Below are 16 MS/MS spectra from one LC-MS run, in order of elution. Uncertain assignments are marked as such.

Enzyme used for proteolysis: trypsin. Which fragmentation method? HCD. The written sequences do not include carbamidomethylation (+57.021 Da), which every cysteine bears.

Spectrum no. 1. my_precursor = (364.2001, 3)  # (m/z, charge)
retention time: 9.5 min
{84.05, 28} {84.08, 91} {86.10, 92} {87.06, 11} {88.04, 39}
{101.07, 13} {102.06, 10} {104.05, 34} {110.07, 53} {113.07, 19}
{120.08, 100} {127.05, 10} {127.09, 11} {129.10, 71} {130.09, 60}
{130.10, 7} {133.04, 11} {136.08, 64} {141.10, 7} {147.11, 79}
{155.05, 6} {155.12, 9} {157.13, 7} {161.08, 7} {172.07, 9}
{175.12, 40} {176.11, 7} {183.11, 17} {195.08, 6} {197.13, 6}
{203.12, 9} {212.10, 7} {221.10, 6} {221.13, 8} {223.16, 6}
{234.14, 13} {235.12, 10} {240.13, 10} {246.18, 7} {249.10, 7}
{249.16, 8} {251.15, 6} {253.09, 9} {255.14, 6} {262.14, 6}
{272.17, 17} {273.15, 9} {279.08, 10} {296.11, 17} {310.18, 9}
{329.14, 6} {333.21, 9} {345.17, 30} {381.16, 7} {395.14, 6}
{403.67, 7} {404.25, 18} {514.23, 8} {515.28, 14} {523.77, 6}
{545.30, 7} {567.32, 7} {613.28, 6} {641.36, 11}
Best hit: no peptide assigned
Precursor neutral mass: 1089.578 Da

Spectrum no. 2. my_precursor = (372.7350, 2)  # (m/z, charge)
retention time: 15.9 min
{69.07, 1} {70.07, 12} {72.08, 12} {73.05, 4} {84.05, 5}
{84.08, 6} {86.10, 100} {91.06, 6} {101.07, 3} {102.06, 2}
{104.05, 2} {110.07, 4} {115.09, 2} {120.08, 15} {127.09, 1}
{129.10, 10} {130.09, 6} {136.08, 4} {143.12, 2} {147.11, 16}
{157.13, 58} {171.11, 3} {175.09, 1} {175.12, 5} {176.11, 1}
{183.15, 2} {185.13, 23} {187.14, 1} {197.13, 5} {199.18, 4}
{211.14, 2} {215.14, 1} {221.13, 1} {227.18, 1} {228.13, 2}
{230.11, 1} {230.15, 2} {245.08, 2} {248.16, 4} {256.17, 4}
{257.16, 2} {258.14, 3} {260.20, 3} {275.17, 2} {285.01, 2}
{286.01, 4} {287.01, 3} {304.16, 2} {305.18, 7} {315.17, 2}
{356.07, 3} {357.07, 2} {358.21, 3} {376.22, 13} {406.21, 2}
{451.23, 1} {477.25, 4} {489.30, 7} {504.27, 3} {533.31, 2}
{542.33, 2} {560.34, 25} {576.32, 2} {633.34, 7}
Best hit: ALALGATK 0.80
Precursor neutral mass: 743.455 Da
Peak identities: 147.11 is y1; 248.16 is y2; 376.22 is y4; 489.30 is y5; 560.34 is y6; 185.13 is b2; 256.17 is b3; 129.10 is y1-H2O; 130.09 is y1-NH3; 230.15 is y2-H2O; 358.21 is y4-H2O; 542.33 is y6-H2O; 157.13 is a2; 143.12 is int. LG-CO; 171.11 is int. LG; 230.11 is int. GAT; 84.08 is imm K-NH3; 86.10 is imm L/I

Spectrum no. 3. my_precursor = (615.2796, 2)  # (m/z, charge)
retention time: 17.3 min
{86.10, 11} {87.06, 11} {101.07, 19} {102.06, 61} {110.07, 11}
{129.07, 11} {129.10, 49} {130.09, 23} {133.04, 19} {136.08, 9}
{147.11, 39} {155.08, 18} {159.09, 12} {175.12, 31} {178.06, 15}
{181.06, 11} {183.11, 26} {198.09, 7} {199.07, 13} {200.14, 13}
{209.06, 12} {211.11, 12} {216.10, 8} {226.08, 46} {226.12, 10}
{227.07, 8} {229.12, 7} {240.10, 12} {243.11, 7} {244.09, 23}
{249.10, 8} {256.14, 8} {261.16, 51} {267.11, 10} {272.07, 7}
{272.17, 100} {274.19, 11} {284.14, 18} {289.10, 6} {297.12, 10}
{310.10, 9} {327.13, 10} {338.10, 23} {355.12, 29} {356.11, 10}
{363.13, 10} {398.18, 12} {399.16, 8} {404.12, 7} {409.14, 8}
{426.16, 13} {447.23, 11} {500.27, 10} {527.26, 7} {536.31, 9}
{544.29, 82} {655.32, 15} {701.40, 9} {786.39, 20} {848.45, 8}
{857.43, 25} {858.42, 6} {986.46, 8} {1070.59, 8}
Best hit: unidentified
Precursor neutral mass: 1228.545 Da

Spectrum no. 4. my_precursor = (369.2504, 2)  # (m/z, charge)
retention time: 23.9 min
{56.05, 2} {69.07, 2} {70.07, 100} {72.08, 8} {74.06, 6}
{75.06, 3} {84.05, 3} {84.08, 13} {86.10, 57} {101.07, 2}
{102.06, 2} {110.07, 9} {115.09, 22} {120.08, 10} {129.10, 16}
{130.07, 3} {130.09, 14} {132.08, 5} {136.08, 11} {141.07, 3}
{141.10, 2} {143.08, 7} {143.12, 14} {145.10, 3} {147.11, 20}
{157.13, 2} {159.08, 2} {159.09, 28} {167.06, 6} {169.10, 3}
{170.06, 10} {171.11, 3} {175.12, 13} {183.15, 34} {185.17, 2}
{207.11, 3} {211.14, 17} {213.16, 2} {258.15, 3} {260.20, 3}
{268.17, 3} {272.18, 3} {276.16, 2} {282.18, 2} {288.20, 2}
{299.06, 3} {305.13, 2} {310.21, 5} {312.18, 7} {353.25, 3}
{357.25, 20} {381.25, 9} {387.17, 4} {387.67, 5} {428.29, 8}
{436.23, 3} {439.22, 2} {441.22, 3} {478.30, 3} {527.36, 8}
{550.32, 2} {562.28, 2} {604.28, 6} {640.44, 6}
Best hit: PLVAPIK 0.90
Modified residues: none
Bond coverage: 6 of 6
Precursor neutral mass: 736.486 Da
Peak identities: 147.11 is y1; 260.20 is y2; 357.25 is y3; 428.29 is y4; 527.36 is y5; 640.44 is y6; 211.14 is b2; 310.21 is b3; 381.25 is b4; 478.30 is b5; 129.10 is y1-H2O; 130.09 is y1-NH3; 183.15 is a2; 353.25 is a4; 141.10 is int. AP-CO; 143.12 is int. VA-CO; 169.10 is int. AP; 171.11 is int. VA; 185.17 is int. LV-CO; 213.16 is int. LV; 268.17 is int. VAP; 282.18 is int. API; 70.07 is imm P; 72.08 is imm V; 84.08 is imm K-NH3; 86.10 is imm L/I

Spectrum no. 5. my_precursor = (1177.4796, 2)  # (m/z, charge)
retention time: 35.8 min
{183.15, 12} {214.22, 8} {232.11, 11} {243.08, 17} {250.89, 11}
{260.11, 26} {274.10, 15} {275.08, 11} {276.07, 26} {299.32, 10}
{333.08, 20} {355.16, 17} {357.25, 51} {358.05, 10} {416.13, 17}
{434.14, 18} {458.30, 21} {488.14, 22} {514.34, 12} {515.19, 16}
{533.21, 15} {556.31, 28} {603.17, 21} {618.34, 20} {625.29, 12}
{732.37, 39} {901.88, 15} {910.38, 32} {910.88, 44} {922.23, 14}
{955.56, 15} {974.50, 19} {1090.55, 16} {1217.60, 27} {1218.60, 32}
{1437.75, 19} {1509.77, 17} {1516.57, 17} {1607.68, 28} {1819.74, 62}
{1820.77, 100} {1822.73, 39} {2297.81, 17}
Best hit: no reliable match
Precursor neutral mass: 2352.945 Da
Some peaks fit a peptide that may have been co-isolated: VCDGTPDCDDGADEINCTPIK, charge 2, m/z 1176.48; its peaks: 260.11 is b2; 357.25 is y3; 458.30 is y4; 732.37 is y6; 974.50 is y8; 1819.74 is y16

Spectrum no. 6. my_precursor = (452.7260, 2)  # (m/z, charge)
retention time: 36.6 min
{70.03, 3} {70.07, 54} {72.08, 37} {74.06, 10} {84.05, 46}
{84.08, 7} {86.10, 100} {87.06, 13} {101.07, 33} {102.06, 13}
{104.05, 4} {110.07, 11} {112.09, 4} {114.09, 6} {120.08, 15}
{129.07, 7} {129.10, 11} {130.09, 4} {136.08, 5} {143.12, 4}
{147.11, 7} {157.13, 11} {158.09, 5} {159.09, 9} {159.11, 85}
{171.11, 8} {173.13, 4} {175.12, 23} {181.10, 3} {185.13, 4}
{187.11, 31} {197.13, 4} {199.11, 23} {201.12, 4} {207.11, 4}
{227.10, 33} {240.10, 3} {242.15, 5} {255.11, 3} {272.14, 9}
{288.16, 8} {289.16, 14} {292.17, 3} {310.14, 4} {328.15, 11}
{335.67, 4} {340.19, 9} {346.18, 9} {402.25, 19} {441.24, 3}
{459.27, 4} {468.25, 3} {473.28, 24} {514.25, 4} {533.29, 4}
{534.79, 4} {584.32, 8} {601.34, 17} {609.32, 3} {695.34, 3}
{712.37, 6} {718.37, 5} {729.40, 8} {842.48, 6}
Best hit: none found
Precursor neutral mass: 903.437 Da

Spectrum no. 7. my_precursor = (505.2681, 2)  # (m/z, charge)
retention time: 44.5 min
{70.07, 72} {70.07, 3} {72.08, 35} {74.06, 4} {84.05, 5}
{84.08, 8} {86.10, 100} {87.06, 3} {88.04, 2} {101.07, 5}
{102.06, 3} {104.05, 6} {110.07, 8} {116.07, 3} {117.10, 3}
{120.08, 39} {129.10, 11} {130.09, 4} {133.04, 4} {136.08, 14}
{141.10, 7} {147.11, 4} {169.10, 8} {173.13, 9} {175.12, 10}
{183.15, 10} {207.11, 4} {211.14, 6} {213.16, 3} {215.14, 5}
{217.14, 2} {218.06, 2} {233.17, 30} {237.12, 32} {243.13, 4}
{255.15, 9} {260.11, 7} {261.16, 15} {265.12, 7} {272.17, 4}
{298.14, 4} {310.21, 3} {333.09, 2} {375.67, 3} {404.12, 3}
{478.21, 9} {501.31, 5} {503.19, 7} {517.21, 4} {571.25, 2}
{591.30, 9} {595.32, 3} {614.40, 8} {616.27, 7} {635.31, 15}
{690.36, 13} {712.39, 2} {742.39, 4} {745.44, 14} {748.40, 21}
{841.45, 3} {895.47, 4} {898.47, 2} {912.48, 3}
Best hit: no peptide assigned
Precursor neutral mass: 1008.522 Da

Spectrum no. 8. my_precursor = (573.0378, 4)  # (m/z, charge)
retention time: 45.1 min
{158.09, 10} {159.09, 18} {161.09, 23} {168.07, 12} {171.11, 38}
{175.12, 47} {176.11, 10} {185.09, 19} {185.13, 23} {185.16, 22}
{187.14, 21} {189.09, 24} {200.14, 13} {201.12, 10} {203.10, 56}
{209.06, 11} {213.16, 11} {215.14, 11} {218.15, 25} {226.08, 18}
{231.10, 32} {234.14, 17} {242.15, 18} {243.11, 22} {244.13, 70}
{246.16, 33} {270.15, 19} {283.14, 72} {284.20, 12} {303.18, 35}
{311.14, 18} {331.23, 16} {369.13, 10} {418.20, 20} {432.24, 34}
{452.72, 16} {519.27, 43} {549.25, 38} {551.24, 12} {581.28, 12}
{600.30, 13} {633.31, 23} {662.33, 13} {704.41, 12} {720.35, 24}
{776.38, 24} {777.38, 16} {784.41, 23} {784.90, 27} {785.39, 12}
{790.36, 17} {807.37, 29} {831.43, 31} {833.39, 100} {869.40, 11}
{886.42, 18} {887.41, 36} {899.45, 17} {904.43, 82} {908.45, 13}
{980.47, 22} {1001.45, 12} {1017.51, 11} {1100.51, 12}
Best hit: no peptide assigned
Precursor neutral mass: 2288.122 Da

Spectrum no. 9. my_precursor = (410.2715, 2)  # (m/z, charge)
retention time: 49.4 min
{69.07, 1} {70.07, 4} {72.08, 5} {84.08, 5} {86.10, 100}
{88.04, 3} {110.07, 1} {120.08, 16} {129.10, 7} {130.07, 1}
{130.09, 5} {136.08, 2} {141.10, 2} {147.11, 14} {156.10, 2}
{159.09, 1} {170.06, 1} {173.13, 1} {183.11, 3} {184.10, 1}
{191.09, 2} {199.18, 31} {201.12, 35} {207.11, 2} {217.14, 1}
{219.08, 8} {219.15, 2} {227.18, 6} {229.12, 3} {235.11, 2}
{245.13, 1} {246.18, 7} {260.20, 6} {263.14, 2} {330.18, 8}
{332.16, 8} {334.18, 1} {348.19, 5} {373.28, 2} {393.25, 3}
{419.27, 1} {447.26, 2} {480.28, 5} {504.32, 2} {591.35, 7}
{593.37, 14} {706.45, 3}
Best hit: LILSFVK 0.75; or IILSFVK 0.20
Mass alone cannot separate the I and L versions.
Precursor neutral mass: 818.528 Da
Peak identities for the first candidate: 147.11 is y1; 246.18 is y2; 393.25 is y3; 480.28 is y4; 593.37 is y5; 706.45 is y6; 227.18 is b2; 129.10 is y1-H2O; 130.09 is y1-NH3; 199.18 is a2; 173.13 is int. LS-CO; 183.11 is int. LS-H2O; 201.12 is int. LS; 207.11 is int. SF-CO; 235.11 is int. SF; 330.18 is int. LSF-H2O; 334.18 is int. SFV; 348.19 is int. LSF; 447.26 is int. LSFV; 72.08 is imm V; 84.08 is imm K-NH3; 86.10 is imm L/I; 120.08 is imm F

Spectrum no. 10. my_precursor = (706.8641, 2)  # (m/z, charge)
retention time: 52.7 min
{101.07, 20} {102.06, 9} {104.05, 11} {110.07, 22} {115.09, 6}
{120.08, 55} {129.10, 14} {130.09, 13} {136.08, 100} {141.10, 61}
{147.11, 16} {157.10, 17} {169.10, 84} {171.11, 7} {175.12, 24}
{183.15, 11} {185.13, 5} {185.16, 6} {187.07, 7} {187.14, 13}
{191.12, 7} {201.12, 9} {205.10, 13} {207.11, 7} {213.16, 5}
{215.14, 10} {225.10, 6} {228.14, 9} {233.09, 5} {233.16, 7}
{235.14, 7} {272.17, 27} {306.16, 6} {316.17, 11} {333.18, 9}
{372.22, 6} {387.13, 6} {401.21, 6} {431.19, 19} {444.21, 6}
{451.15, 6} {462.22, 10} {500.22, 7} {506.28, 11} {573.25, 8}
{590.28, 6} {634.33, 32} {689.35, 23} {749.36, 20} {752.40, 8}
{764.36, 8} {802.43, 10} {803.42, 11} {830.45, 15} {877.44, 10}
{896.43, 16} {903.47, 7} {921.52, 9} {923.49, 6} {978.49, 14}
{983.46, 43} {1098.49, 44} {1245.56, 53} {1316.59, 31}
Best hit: unidentified
Precursor neutral mass: 1411.714 Da

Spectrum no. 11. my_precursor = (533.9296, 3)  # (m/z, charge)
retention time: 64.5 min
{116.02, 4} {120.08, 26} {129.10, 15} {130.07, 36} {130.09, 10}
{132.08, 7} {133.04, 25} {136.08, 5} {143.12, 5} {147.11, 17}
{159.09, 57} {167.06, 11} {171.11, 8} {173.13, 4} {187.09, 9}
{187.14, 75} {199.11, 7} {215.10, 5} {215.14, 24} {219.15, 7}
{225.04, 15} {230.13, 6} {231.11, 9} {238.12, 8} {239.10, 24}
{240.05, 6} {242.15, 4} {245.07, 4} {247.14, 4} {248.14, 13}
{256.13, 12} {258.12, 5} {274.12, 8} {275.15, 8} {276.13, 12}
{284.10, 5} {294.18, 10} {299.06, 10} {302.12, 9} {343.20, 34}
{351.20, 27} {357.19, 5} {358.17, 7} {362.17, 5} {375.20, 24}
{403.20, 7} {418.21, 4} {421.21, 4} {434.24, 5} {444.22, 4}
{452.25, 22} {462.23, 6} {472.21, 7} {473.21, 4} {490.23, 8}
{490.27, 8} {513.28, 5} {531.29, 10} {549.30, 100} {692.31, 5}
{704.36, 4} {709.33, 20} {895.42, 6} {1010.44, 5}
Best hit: no confident match
Precursor neutral mass: 1598.767 Da
Some peaks fit a peptide that may have been co-isolated: TIQFVDWCPTGFK, charge 3, m/z 533.60; its peaks: 147.11 is y1; 215.14 is b2; 294.18 is y2; 343.20 is b3; 351.20 is y3; 452.25 is y4; 490.27 is b4; 549.30 is y5; 704.36 is b6; 709.33 is y6; 895.42 is y7; 1010.44 is y8

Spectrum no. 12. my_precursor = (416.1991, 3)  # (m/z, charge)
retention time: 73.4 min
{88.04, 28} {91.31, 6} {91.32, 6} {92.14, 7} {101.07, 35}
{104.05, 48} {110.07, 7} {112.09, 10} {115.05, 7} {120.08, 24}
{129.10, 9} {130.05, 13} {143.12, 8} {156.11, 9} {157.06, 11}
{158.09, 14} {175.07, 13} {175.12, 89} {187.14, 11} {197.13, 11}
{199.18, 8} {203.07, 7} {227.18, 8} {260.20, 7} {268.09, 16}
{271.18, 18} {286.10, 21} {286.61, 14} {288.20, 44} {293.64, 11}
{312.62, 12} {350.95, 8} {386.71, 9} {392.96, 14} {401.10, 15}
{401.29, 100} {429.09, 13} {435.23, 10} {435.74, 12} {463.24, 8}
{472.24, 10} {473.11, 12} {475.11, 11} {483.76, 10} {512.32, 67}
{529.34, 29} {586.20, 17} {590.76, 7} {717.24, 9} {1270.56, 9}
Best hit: unidentified
Precursor neutral mass: 1245.575 Da

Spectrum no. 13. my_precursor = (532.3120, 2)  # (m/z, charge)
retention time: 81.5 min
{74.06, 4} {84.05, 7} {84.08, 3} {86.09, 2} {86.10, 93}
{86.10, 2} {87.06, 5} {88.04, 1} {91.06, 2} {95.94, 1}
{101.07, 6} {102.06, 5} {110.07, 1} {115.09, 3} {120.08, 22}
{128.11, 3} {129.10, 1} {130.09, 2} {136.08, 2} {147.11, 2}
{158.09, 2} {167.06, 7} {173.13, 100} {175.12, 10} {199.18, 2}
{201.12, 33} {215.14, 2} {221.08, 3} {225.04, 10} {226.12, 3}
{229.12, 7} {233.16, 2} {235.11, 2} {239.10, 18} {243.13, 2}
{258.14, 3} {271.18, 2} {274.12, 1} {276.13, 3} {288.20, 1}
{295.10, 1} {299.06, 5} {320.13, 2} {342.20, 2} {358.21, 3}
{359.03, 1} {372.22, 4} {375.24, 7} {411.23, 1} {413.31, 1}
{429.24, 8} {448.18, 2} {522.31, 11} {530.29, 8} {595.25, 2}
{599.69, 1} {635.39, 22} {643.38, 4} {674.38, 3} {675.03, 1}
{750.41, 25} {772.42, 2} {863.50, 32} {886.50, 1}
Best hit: none found
Precursor neutral mass: 1062.609 Da
Some peaks fit a peptide that may have been co-isolated: DGFQFLLEITGPQK, charge 3, m/z 531.62; its peaks: 147.11 is y1; 320.13 is b3; 372.22 is y3; 429.24 is y4; 448.18 is b4; 530.29 is y5; 595.25 is b5; 643.38 is y6; 772.42 is y7

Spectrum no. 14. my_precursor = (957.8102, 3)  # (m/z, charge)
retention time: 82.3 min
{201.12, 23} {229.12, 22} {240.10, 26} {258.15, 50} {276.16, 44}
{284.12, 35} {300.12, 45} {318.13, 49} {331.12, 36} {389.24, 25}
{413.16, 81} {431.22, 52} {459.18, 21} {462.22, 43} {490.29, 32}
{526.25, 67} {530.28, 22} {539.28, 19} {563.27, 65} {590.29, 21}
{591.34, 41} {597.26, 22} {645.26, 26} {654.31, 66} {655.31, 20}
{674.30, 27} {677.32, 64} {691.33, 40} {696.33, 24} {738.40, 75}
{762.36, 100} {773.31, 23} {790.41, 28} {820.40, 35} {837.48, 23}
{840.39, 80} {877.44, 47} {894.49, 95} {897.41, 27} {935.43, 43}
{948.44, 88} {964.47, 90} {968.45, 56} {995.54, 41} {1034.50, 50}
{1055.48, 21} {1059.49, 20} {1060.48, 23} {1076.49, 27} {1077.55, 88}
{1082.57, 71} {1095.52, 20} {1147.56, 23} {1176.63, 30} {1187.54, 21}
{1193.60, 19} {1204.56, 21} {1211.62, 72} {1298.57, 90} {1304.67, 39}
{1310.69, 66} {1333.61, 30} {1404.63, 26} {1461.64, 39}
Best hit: unidentified
Precursor neutral mass: 2870.409 Da

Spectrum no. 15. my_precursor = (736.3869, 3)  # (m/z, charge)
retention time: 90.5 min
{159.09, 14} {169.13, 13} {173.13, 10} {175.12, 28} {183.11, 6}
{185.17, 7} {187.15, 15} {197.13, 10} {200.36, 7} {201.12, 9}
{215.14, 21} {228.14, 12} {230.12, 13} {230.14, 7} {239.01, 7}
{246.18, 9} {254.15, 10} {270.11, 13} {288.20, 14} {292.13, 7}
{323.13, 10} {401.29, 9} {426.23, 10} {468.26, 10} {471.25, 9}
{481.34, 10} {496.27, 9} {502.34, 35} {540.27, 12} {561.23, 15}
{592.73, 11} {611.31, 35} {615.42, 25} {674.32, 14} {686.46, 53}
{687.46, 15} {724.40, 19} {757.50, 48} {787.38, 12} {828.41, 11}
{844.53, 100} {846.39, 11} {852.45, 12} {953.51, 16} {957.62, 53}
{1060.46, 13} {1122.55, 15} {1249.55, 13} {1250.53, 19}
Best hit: unidentified
Precursor neutral mass: 2206.139 Da
Some peaks fit a peptide that may have been co-isolated: GPDAGYIATSGCVLSAALTLIR, charge 3, m/z 736.06; its peaks: 175.12 is y1; 270.11 is b3; 288.20 is y2; 401.29 is y3; 502.34 is y4; 561.23 is b6; 615.42 is y5; 757.50 is y7; 844.53 is y8; 846.39 is b9; 1249.55 is b13

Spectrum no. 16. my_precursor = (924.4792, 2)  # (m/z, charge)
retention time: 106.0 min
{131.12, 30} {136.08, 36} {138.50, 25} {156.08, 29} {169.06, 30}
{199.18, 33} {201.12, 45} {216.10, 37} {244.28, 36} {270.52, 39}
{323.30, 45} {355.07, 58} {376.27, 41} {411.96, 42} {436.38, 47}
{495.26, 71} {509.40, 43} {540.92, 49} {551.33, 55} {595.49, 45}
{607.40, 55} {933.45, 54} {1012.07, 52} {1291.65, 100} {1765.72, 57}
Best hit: LSDLQEALDQALNYVR 0.35
Precursor neutral mass: 1846.944 Da
Peak identities: 1291.65 is y11; 201.12 is b2; 136.08 is imm Y